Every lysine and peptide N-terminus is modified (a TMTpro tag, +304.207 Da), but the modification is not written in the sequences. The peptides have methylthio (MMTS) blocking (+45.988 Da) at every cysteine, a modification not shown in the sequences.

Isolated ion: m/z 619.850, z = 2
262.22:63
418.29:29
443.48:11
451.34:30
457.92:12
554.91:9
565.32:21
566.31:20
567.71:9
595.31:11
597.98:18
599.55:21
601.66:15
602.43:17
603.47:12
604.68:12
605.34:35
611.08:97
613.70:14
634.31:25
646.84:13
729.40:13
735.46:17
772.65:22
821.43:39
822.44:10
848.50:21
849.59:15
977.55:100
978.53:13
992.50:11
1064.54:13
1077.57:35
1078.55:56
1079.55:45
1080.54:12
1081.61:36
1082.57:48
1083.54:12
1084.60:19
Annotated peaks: 262.22 y2, 605.34 y5, 821.43 y7, 418.29 b1, 634.31 b3, 735.46 b4, 848.50 b5, 977.55 b6, 1064.54 b7, 611.08 precursor-H2O²⁺, 822.44 y7 M+1, 978.53 b6 M+1
Top hit: ISETLESR
Estimated confidence: 0.98
Modifications: only the fixed ones; Molecular formula: C46[13C]7H92N12[15N]2O19; Calculated mass: 1237.6839 Da; Cleavages seen: 6 of 7; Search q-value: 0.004; Protein: Girdin (CCDC88A, Q3V6T2); Location: 1660-1667; Taxon: Homo sapiens; Precursor neutral mass: 1237.685 Da; Order not shown by the fragments: S2-E3

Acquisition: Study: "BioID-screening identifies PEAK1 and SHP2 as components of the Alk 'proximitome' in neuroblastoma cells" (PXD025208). Sample from Homo sapiens. The study used BioID proximity labelling to identify proteins near the receptor tyrosine kinase ALK in neuroblastoma cells. Cells expressing inducible ALK-BirA* fusions were stimulated with ALKAL ligands with or without the ALK inhibitor lorlatinib. Biotinylated proteins were pulled down and quantified by TMT multiplexing. The enzyme used for digestion was trypsin. Instrument and fragmentation method: Orbitrap Fusion Lumos, CID. Low-resolution MS/MS; allow 0.5 m/z on fragment masses.